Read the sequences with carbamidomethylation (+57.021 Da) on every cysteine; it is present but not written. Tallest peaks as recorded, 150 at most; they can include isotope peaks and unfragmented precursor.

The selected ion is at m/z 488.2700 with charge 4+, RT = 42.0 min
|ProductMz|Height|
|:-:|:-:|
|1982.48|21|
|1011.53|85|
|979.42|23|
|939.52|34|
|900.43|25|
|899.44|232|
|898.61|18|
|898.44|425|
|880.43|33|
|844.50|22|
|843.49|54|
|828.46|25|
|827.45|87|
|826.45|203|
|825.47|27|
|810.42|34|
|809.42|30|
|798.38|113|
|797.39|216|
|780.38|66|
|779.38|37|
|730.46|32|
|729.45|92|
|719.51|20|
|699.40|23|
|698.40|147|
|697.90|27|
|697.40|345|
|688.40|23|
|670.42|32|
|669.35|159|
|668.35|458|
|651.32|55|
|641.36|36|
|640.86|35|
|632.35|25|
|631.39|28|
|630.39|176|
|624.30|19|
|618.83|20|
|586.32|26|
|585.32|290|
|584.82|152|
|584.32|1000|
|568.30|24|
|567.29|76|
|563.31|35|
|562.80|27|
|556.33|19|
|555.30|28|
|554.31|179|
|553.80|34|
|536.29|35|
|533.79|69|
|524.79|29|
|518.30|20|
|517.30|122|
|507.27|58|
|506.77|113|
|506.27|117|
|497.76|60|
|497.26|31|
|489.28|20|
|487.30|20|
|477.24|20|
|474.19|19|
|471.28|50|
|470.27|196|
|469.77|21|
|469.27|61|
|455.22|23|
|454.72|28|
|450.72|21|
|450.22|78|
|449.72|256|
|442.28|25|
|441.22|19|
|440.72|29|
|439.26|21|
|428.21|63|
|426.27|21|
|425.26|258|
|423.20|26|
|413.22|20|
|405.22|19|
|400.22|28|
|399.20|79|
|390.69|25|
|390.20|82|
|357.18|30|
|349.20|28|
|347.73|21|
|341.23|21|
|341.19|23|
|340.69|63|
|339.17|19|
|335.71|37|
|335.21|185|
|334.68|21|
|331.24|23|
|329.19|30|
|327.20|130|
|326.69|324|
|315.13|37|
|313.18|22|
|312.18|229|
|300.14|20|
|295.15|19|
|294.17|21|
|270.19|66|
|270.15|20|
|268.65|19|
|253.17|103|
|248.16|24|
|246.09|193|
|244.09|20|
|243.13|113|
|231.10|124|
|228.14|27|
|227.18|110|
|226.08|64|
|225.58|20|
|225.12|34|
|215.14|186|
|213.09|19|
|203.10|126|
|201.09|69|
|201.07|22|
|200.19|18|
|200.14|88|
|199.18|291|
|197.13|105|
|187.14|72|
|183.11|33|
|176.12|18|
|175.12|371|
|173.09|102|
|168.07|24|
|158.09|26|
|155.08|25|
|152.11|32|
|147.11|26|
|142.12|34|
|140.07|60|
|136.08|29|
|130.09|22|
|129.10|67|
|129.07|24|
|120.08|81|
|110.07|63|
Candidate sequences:
  LRAENLQ(+0.98)LLTENELHR (0.70)
  LRAENLQLLTENELHR with an M+1 precursor (0.20)
Species: Homo sapiens | Measured neutral mass: 1949.051 Da
Labelled peaks (best match): 110.07 imm(H), 158.09 y1-NH3+, 173.09 internal AE-CO, 175.12 y1+, 176.12 y1+ isotope, 187.14 internal LT-CO, 197.13 internal LT-H2O, 199.18 internal LL-CO, 200.14 internal NL-CO, 200.19 internal LL-CO isotope, 201.09 internal AE, 203.10 internal TE-CO, 213.09 internal TE-H2O, 215.14 internal LT, 226.08 internal EN-H2O, 227.18 internal LL, 228.14 internal NL, 231.10 internal TE, 243.13 internal LQ(+0.98), 244.09 internal EN, 253.17 b2-NH3+, 268.65 y4-H2O++, 270.19 b2+, 294.17 y2-H2O+, 295.15 y2-NH3+, 312.18 y2+, 313.18 y2+ isotope, 315.13 internal AEN, 334.68 y5++, 339.17 internal ENL-H2O, 340.69 b6-NH3++, 341.19 b6-NH3++ isotope, 341.23 b3+, 349.20 b6++, 357.18 internal ENL, 390.20 y6-H2O++, 390.69 y6-H2O++ isotope, 399.20 y6++, 405.22 b7-NH3++, 425.26 y3+, 426.27 y3+ isotope, 428.21 internal AENL, 440.72 y7-H2O++, 441.22 y7-H2O++ isotope, 442.28 a4+, 449.72 y7++, 450.22 y7++ isotope, 470.27 b4+, 471.28 b4+ isotope, 474.19 internal TENE, 497.26 y8-H2O++, 497.76 y8-NH3++, 506.27 y8++, 506.77 y8++ isotope, 507.27 y8++ 2nd isotope, 536.29 y4-H2O+, 553.80 y9-H2O++, 554.31 y4+, 555.30 y4+ isotope, 556.33 a5+, 562.80 y9++, 563.31 y9++ isotope, 567.29 b5-NH3+, 568.30 b5-NH3+ isotope, 584.32 b5+, 585.32 b5+ isotope, 586.32 b5+ 2nd isotope, 651.32 y5-NH3+, 668.35 y5+, 669.35 y5+ isotope, 697.40 b6+, 698.40 b6+ isotope, 699.40 b6+ 2nd isotope, 779.38 y6-H2O+, 797.39 y6+, 809.42 b7-NH3+, 826.45 b7+, 827.45 b7+ isotope, 880.43 y7-H2O+, 898.44 y7+, 899.44 y7+ isotope, 939.52 b8+, 1011.53 y8+

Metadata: The sample comes from Homo sapiens. Peptides were produced with trypsin as the protease. Fragmentation: HCD.